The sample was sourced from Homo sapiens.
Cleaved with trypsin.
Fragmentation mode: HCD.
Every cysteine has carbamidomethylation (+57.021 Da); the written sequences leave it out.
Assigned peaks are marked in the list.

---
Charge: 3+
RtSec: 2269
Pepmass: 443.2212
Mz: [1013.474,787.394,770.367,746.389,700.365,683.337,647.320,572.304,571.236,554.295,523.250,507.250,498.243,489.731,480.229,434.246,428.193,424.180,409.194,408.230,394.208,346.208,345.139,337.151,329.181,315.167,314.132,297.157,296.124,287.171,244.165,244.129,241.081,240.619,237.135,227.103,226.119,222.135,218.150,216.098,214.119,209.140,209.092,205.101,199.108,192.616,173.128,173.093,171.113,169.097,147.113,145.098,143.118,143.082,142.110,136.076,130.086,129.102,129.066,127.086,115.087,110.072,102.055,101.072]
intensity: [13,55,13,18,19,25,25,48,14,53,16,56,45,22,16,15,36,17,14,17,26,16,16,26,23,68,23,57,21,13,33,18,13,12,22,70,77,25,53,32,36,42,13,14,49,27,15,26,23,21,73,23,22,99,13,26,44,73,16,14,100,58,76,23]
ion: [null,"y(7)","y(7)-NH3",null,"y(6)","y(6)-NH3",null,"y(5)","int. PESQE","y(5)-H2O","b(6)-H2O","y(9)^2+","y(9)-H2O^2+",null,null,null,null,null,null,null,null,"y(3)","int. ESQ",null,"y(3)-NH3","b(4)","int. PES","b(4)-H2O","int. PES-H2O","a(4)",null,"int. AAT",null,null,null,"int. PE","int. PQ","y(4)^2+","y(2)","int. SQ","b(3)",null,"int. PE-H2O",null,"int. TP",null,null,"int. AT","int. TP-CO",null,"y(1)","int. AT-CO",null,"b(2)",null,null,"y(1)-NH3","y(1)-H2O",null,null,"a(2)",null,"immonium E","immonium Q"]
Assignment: AAATPESQEPQAK (very high)
Formula: C55H90N16O22; Calculated mass: 1326.6416 Da; Precursor error: +0.2 ppm; Intensity explained: 72%; Bond coverage: 10 of 12; Protein's organism: Homo sapiens; Measured neutral mass: 1326.642 Da